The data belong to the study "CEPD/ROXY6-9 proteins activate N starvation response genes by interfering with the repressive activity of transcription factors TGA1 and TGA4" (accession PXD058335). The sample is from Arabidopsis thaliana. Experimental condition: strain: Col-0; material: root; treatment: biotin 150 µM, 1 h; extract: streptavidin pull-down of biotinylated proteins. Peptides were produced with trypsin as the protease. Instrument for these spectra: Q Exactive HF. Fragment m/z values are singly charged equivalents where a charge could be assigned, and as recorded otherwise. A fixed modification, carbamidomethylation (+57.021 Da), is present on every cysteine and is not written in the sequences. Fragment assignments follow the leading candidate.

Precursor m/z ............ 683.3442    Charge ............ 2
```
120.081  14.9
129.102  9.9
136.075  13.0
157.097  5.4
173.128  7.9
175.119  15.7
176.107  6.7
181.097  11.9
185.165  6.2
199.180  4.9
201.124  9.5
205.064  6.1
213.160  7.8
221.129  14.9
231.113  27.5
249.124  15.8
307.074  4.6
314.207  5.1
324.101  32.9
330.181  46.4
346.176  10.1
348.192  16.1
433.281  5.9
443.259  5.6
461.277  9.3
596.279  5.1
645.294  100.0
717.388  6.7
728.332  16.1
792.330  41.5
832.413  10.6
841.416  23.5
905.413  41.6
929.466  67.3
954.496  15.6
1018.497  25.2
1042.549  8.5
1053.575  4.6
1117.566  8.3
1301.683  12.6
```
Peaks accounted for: imm(F) 120.081, int. TV-CO 173.128, y1 175.119, int. VL-CO 185.165, int. TV 201.124, int. VL 213.160, a2 221.129, b2-H2O 231.113, b2 249.124, int. TVL 314.207, b3-H2O 330.181, b3 348.192, a4 433.281, b4 461.277, y6 645.294, y7-CH4SO 728.332, y7 792.330, y8-CH4SO 841.416, y8 905.413, y9-CH4SO 954.496, y9 1018.497, y10-CH4SO 1053.575, y10 1117.566
Interpretation: FTVLLM(ox)PNGSDR
Probability: 99%
Chemical formula: C59H96N16O19S | Monoisotopic mass: 1364.6758 Da | Intensity explained: 68% | Protein match: ERBB-3 BINDING PROTEIN 1 (EBP1, Q96327) | Organism: Arabidopsis thaliana | Neutral mass: 1364.674 Da | Stretches of unproven order: F1-T2, P7-D11